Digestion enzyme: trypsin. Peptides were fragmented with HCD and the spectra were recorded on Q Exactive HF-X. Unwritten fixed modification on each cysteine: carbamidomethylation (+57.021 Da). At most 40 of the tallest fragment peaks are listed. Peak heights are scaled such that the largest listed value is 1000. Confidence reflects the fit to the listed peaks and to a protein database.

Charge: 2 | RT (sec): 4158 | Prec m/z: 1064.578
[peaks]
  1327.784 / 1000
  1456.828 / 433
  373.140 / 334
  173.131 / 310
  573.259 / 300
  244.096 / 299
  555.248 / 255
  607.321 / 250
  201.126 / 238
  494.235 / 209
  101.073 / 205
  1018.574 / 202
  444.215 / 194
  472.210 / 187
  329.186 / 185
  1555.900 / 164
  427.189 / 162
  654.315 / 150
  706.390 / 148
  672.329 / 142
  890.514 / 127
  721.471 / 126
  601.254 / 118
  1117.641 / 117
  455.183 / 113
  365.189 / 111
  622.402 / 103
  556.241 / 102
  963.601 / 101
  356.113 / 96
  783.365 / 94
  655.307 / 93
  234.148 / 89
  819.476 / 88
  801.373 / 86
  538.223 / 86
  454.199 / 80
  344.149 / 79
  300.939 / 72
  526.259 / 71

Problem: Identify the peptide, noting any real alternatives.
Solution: TVQDEVEPLVQALVIEMSK
Chance of being right: 99%

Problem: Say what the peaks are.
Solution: 234.148 -> y2 +SK, 365.189 -> y3 +M, 494.235 -> y4 +E, 607.321 -> y5 +I, 706.390 -> y6 +V, 819.476 -> y7 +L, 890.514 -> y8 +A, 1018.574 -> y9 +Q, 1117.641 -> y10 +V, 1327.784 -> y12 +PL, 1456.828 -> y13 +E, 1555.900 -> y14 +V, 201.126 -> b2 +TV, 329.186 -> b3 +Q, 444.215 -> b4 +D, 573.259 -> b5 +E, 672.329 -> b6 +V, 801.373 -> b7 +E, 427.189 -> b4-NH3, 555.248 -> b5-H2O, 654.315 -> b6-H2O, 655.307 -> b6-NH3, 783.365 -> b7-H2O, 173.131 -> a2, 244.096 -> int(QD), 344.149 -> int(DEV), 373.140 -> int(QDE), 472.210 -> int(VQDE), 622.402 -> int(PLVQAL), 101.073 -> Imm-Q

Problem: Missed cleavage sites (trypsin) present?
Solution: No.

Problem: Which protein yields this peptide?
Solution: Metal-dependent carboxypeptidase (ypwA, A0A2X0QIF6, Brochothrix thermosphacta), residues 73 to 91 (shared; other genes: 1).

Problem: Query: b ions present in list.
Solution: b2, b3, b4, b5, b6 and b7.

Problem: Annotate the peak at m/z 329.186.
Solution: You are looking at b3 at m/z 329.186, which corresponds to the first 3 residues (TVQ), charge 1+.